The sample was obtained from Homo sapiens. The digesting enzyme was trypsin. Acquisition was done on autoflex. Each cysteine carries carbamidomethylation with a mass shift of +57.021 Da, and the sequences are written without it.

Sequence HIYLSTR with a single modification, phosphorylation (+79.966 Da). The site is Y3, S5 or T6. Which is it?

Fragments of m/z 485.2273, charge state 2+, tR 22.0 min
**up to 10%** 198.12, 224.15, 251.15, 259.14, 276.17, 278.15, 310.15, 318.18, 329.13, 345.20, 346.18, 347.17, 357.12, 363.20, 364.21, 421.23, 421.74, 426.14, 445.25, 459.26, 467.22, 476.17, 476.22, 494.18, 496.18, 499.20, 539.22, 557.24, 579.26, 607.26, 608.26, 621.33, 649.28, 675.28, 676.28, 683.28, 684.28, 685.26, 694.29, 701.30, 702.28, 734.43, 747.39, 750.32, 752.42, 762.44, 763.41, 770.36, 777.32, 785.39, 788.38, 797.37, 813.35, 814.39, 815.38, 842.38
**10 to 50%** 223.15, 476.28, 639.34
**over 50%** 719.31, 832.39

The observation of y3 at 363.20, y4 at 476.28 and b3 at 494.18 is consistent with Y3 and inconsistent with S5. Compatible with y3 at 363.20, y4 at 476.28 and b3 at 494.18: Y3. Not compatible: T6. The modification is on Y3: HIY(ph)LSTR.

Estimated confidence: near certain
Annotation: 276.17 = y2, 363.20 = y3, 476.28 = y4, 719.31 = y5, 832.39 = y6, 251.15 = b2, 494.18 = b3, 607.26 = b4, 694.29 = b5, 259.14 = y2-NH3, 459.26 = y4-NH3, 701.30 = y5-H2O, 702.28 = y5-NH3, 814.39 = y6-H2O, 476.17 = b3-H2O, 676.28 = b5-H2O, 777.32 = b6-H2O, 223.15 = a2, 579.26 = a4, 476.22 = precursor-H2O++, 557.24 = internal-IY(ph)LS